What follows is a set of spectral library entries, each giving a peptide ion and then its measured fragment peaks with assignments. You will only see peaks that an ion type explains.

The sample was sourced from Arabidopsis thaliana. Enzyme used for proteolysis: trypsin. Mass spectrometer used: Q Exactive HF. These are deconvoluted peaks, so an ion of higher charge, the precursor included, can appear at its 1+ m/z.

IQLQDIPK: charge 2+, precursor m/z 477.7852
70.0657 Th, 33 (imm P)
84.0449 Th, 4 (imm Q-NH3)
84.0813 Th, 6 (imm K-NH3)
86.0969 Th, 100 (imm L/I)
101.0712 Th, 4 (imm Q)
129.1022 Th, 7 (y1-H2O)
130.0864 Th, 4 (y1-NH3)
147.1126 Th, 8 (y1)
225.1230 Th, 6 (b2-NH3)
242.1497 Th, 17 (b2)
244.1652 Th, 21 (y2)
357.1763 Th, 7 (internal LQD)
357.2481 Th, 4 (y3)
412.2368 Th, 5 (y7-H2O^2)
713.4169 Th, 18 (y6)
824.4573 Th, 4 (y7-NH3)
841.4767 Th, 4 (y7)
Posterior probability: 85%
Other contenders: IGIAENIPK, 15%

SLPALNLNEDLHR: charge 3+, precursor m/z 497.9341
110.0714 Th, 4 (imm H)
141.1022 Th, 20 (internal PA-CO)
169.0971 Th, 31 (internal PA)
173.1285 Th, 100 (a2)
175.1194 Th, 19 (y1)
183.1490 Th, 6 (internal LP-CO)
200.1390 Th, 4 (internal LN-CO)
201.1230 Th, 19 (b2)
211.1442 Th, 4 (internal LP)
213.1346 Th, 4 (y3^2)
228.1334 Th, 9 (internal LN)
282.1805 Th, 11 (internal LPA)
312.1797 Th, 12 (y2)
396.2253 Th, 18 (internal PALN)
425.2654 Th, 12 (y3)
505.7546 Th, 7 (y8^2)
509.3047 Th, 5 (internal PALNL)
540.2893 Th, 17 (y4)
669.3312 Th, 14 (y5)
783.3729 Th, 24 (y6)
896.4594 Th, 14 (y7)
993.4761 Th, 11 (y8-NH3)
1010.4993 Th, 18 (y8)
1106.5532 Th, 6 (y9-NH3)
1123.5829 Th, 28 (y9)
1177.6005 Th, 9 (y10-NH3)
1194.6210 Th, 13 (y10)
1274.6469 Th, 22 (y11-NH3)
1291.6753 Th, 85 (y11)
Posterior probability: 99%

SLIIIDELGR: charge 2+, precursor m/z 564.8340
84.0450 Th, 4 (imm E-H2O)
86.0969 Th, 100 (imm L/I)
102.0552 Th, 4 (imm E)
143.1176 Th, 5 (internal LG-CO)
158.0927 Th, 2 (y1-NH3)
171.1133 Th, 7 (internal LG)
173.1283 Th, 51 (a2)
175.1189 Th, 25 (y1)
199.1805 Th, 31 (internal LI-CO)
201.1233 Th, 66 (b2)
227.1750 Th, 17 (internal LI)
232.1404 Th, 4 (y2)
296.1936 Th, 3 (b3-H2O)
314.2069 Th, 47 (b3)
345.2211 Th, 7 (y3)
427.2872 Th, 9 (b4)
474.2676 Th, 14 (y4)
589.2941 Th, 35 (y5)
702.3786 Th, 77 (y6)
815.4612 Th, 80 (y7)
928.5460 Th, 33 (y8)
Posterior probability: 99%

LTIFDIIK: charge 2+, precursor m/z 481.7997
74.0607 Th, 2 (imm T)
84.0813 Th, 2 (imm K-NH3)
86.0969 Th, 100 (imm L/I)
120.0810 Th, 5 (imm F)
129.1023 Th, 4 (y1-H2O)
130.0861 Th, 4 (y1-NH3)
147.1125 Th, 7 (y1)
187.1440 Th, 44 (a2)
197.1283 Th, 8 (b2-H2O)
199.1808 Th, 4 (internal II-CO)
201.1232 Th, 2 (internal DI-CO)
215.1389 Th, 26 (b2)
227.1750 Th, 2 (internal II)
229.1185 Th, 2 (internal DI)
233.1647 Th, 2 (internal IF-CO)
260.1960 Th, 9 (y2)
261.1593 Th, 3 (internal IF)
263.1024 Th, 2 (internal FD)
310.2114 Th, 4 (b3-H2O)
373.2810 Th, 5 (y3)
376.1860 Th, 19 (internal IFD)
477.2346 Th, 5 (internal TIFD)
488.3089 Th, 6 (y4)
489.2683 Th, 9 (internal IFDI)
562.3219 Th, 2 (a5)
572.3085 Th, 3 (b5-H2O)
590.3195 Th, 2 (b5)
635.3759 Th, 26 (y5)
748.4598 Th, 34 (y6)
849.5074 Th, 20 (y7)
Posterior probability: 99%

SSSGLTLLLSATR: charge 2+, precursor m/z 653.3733
147.0764 Th, 11 (a2)
175.0715 Th, 13 (b2)
175.1191 Th, 20 (y1)
244.0930 Th, 14 (b3-H2O)
301.1141 Th, 20 (b4-H2O)
319.1237 Th, 11 (b4)
347.2032 Th, 12 (y3)
404.2140 Th, 15 (a5)
414.1996 Th, 8 (b5-H2O)
432.2087 Th, 8 (b5)
434.2352 Th, 43 (y4)
515.2448 Th, 10 (b6-H2O)
547.3199 Th, 41 (y5)
628.3287 Th, 9 (b7-H2O)
660.4044 Th, 62 (y6)
773.4888 Th, 54 (y7)
874.5358 Th, 100 (y8)
987.6205 Th, 13 (y9)
1044.6418 Th, 22 (y10)
1131.6726 Th, 12 (y11)
Posterior probability: 99%

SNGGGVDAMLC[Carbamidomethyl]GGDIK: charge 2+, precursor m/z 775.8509
129.1025 Th, 10 (y1-H2O)
130.0862 Th, 4 (y1-NH3)
147.1128 Th, 11 (y1)
172.0719 Th, 4 (internal NG)
185.0558 Th, 6 (b2-NH3)
202.0822 Th, 22 (b2)
241.0954 Th, 4 (b3-H2O)
242.0763 Th, 5 (b3-NH3)
259.1039 Th, 10 (b3)
260.1968 Th, 16 (y2)
271.1406 Th, 4 (internal GGGV)
298.1154 Th, 4 (b4-H2O)
299.0983 Th, 5 (b4-NH3)
355.1337 Th, 6 (b5-H2O)
356.1200 Th, 21 (b5-NH3)
373.1461 Th, 5 (b5)
375.2231 Th, 9 (y3)
390.1076 Th, 9 (internal C[Carbamidomethyl]GGD)
432.2450 Th, 5 (y4)
454.2040 Th, 5 (b6-H2O)
455.1894 Th, 11 (b6-NH3)
489.2669 Th, 24 (y5)
570.2152 Th, 4 (b7-NH3)
641.2536 Th, 5 (b8-NH3)
649.2975 Th, 40 (y6)
762.3830 Th, 41 (y7)
766.8466 Th, 7 (precursor-H2O^2)
767.3382 Th, 6 (precursor-NH3^2)
893.4224 Th, 42 (y8)
964.4594 Th, 42 (y9)
1079.4851 Th, 100 (y10)
1178.5529 Th, 17 (y11)
1235.5767 Th, 20 (y12)
1292.5946 Th, 15 (y13)
1349.6191 Th, 24 (y14)
Posterior probability: 98%